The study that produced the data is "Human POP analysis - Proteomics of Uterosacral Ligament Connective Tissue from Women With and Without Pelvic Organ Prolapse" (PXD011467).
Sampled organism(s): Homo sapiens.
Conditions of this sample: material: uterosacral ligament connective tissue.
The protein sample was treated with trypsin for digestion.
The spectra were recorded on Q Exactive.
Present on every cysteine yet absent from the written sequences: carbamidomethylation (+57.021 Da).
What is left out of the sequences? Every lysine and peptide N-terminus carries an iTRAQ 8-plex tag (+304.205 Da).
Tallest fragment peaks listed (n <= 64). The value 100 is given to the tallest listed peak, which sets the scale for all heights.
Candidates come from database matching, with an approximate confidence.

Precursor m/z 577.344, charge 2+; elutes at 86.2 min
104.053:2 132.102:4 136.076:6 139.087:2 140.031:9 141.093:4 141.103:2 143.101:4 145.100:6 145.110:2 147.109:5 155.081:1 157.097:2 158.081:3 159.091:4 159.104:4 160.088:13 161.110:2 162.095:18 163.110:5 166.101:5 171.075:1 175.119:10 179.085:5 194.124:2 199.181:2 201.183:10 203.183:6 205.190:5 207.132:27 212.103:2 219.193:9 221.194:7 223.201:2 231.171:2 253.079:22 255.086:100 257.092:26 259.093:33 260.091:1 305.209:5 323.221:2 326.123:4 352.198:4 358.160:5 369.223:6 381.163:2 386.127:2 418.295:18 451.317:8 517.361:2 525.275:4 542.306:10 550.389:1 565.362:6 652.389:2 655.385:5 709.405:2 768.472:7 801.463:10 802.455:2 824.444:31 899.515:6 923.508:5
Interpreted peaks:
b5: 824.444
b1: 418.295
b2: 565.362
intact tag: 305.209
b6: 923.508
y1: 132.102
b3: 652.389
y2: 231.171
b4: 709.405
ID: LFSGDVVL
Estimated confidence: good
Formula: C47[13C]7H88N11[15N]O15
Calculated mass: 1152.6697 Da
Intensity explained: 14%
Bond coverage: 7 of 7
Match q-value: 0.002
From protein: Carbonyl reductase [NADPH] 1 (CBR1, P16152)
Location: 28-35
Protein's organism: Homo sapiens
Precursor neutral mass: 1152.673 Da
Order not fixed by the main ion series: none